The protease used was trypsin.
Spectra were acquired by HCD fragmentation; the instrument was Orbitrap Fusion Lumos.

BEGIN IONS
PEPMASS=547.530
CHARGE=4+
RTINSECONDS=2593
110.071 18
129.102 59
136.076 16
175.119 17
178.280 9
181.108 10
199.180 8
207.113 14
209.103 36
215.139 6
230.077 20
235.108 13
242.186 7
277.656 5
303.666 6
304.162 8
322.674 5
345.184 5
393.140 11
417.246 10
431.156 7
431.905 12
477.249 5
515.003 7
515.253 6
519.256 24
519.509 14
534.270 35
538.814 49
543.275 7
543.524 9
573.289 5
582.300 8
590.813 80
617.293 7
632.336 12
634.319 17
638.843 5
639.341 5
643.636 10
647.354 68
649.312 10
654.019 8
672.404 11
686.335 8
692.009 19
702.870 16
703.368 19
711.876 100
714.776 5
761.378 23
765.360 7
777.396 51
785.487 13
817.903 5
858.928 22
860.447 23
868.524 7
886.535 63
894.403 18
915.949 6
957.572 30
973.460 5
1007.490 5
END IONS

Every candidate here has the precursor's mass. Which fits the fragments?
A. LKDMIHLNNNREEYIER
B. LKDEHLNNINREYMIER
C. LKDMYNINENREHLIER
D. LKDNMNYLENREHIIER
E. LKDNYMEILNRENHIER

Chosen: E (LKDNYMEILNRENHIER).

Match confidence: 99%
Peak labels: 175.119 -> y(1); 304.162 -> y(2); 417.246 -> y(3); 277.656 -> y(4)++; 477.249 -> y(7)++; 534.270 -> y(8)++; 590.813 -> y(9)++; 647.354 -> y(10)++; 431.905 -> y(10)+++; 711.876 -> y(11)++; 777.396 -> y(12)++; 858.928 -> y(13)++; 915.949 -> y(14)++; 973.460 -> y(15)++; 649.312 -> y(15)+++; 692.009 -> y(16)+++; 519.256 -> y(16)++++; 242.186 -> b(2); 634.319 -> b(5); 765.360 -> b(6); 894.403 -> b(7); 1007.490 -> b(8); 582.300 -> y(9)-NH3++; 638.843 -> y(10)-NH3++; 702.870 -> y(11)-H2O++; 703.368 -> y(11)-NH3++; 617.293 -> b(5)-NH3; 543.275 -> precursor-NH3++++; 230.077 -> internal-DN; 393.140 -> internal-DNY; 110.071 -> immonium H; 136.076 -> immonium Y; 519.509 -> y(16)++++ isotope; 543.524 -> precursor-NH3++++ isotope; 639.341 -> y(10)-NH3++ isotope